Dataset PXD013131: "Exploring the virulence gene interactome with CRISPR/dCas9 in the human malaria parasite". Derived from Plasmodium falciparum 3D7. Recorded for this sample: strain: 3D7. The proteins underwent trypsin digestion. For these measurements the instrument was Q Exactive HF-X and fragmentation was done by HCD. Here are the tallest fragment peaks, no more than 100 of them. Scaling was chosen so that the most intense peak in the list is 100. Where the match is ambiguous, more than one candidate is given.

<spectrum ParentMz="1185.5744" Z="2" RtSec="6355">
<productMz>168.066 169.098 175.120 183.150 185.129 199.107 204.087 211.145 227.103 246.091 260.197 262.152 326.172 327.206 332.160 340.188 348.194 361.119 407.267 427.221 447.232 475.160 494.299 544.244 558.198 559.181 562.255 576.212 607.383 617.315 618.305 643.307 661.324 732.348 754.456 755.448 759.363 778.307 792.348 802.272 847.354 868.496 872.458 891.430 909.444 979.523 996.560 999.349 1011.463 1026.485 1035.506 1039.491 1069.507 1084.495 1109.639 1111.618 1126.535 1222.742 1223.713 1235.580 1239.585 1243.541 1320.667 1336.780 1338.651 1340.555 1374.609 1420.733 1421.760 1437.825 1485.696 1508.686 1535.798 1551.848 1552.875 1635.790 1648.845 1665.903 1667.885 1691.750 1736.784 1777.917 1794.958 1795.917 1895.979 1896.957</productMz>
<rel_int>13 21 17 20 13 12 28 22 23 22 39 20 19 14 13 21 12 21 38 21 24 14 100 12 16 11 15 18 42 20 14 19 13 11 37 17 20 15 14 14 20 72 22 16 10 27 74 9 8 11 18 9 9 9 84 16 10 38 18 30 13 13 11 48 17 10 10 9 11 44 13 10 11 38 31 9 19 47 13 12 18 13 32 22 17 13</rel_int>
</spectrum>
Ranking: {"MNDNTENNTNLLQNFLSFIK": "99%"}
Mods: none | Elemental formula: C102H160N28O35S | Theoretical neutral mass: 2369.1322 Da | Error: +0.9 ppm | Bonds covered: 17 of 19 | Measured neutral mass: 2369.134 Da
Annotated peaks: y4 = 494.299; y9 = 1109.639; y8 = 996.560; y7 = 868.496; y11 = 1336.780; y14 = 1665.903; y12 = 1437.825; y5 = 607.383; y2 = 260.197; y10 = 1222.742; y13 = 1551.848; y3 = 407.267; y6 = 754.456; y15 = 1794.958; y8-NH3 = 979.523; b2 = 246.091; b3 = 361.119; y14-NH3 = 1648.845; b5 = 576.212; y16 = 1895.979; b5-H2O = 558.198; b4 = 475.160; b7-NH3 = 802.272; y15-NH3 = 1777.917; internal FLS = 348.194; b5-NH3 = 559.181; b12 = 1374.609